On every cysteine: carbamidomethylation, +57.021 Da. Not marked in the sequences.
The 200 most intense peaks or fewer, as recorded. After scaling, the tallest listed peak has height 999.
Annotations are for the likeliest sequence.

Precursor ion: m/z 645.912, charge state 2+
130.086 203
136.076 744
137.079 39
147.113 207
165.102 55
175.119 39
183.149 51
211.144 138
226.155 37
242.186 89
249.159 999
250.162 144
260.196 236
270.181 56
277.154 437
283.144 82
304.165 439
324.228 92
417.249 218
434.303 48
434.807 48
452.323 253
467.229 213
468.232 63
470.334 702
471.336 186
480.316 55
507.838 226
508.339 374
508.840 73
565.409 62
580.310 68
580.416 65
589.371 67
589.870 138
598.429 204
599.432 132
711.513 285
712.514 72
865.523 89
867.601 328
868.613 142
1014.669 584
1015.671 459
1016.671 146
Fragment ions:
- y1, 147.11
- y2, 260.20
- y4, 470.33
- y5, 598.43
- y6, 711.51
- y7, 867.60
- y7^2, 434.30
- y8, 1014.67
- y8^2, 507.84
- y9^2, 589.37
- b2, 277.15
- b4, 580.31
- y1-NH3, 130.09
- y2-H2O, 242.19
- y4-H2O, 452.32
- a2, 249.16
- int PL-CO, 183.15
- int PL, 211.14
- int KP, 226.16
- int K(+27.99)I, 270.18
- int FK(+27.99), 304.17
- int PLL, 324.23
- int FK(+27.99)I, 417.25
- int YFK(+27.99), 467.23
- imm(Y), 136.08
- imm(Y) isotope, 137.08
- a2 isotope, 250.16
- y7^2 isotope, 434.81
- int YFK(+27.99) isotope, 468.23
- y4 isotope, 471.34
- y5 isotope, 599.43
- y6 isotope, 712.51
- y8 isotope, 1015.67
- y8 2nd isotope, 1016.67
Ranked matches:
1. LYFK(+27.99)IKPLLK | fairly high, 90%
PTMs: formylation on K4 | Formula: C66H107N13O13 | Intensity explained: 87%

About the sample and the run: Organism: Mus musculus. Laser microdissection of type I and II soleus fiber sarcoplasm; formic acid lysis, reduction/alkylation, tryptic digestion; ~200 ng peptides on UltiMate 3000 nano LC coupled to Q Exactive, label-free DDA; Mascot search, spectral counting. Sample conditions: material: soleus muscle fiber sarcoplasm, laser-microdissected; extract: tryptic digest. Protein digestion was performed with trypsin. MS instrument: Q Exactive.